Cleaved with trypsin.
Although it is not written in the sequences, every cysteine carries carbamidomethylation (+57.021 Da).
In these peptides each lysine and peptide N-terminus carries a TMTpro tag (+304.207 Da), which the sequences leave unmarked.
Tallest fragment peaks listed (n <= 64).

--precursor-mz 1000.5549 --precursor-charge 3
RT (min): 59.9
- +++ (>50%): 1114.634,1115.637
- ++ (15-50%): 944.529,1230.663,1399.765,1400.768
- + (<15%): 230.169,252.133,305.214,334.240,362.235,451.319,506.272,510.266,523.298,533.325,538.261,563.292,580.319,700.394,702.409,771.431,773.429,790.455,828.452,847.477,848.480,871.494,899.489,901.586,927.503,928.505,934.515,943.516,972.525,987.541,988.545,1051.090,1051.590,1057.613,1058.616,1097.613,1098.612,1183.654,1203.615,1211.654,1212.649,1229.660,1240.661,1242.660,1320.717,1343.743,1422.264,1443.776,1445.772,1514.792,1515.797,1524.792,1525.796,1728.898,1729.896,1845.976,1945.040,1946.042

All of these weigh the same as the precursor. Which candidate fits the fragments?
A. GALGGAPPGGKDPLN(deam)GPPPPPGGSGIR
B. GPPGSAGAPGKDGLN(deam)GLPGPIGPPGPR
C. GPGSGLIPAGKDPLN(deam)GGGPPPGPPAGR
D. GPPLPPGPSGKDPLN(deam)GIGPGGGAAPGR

Which one? B, GPPGSAGAPGKDGLN(deam)GLPGPIGPPGPR. How many b and y ions does each candidate match? 3 for A, 17 for B, 3 for C and 1 for D.

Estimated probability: 0.99
Fragment matches: 252.133 int. PPG, 305.214 tag ion, 334.240 a1, 362.235 b1, 506.272 y5-NH3, 523.298 y5, 563.292 y6-NH3, 580.319 y6, 700.394 b5, 702.409 int. PGKD, 771.431 b6, 773.429 y8-NH3, 790.455 y8, 828.452 b7, 847.477 y9, 871.494 a8, 899.489 b8, 927.503 y10-NH3, 934.515 b15-H2O^2, 943.516 b15^2, 944.529 y10, 1051.090 y19^2, 1057.613 y11, 1058.616 y11 iso1, 1097.613 y12-NH3, 1098.612 y12-NH3 iso1, 1114.634 y12, 1115.637 y12 iso1, 1229.660 y13, 1230.663 b22-NH3^2, 1399.765 y15, 1400.768 y15 iso1, 1514.792 y16, 1515.797 y16 iso1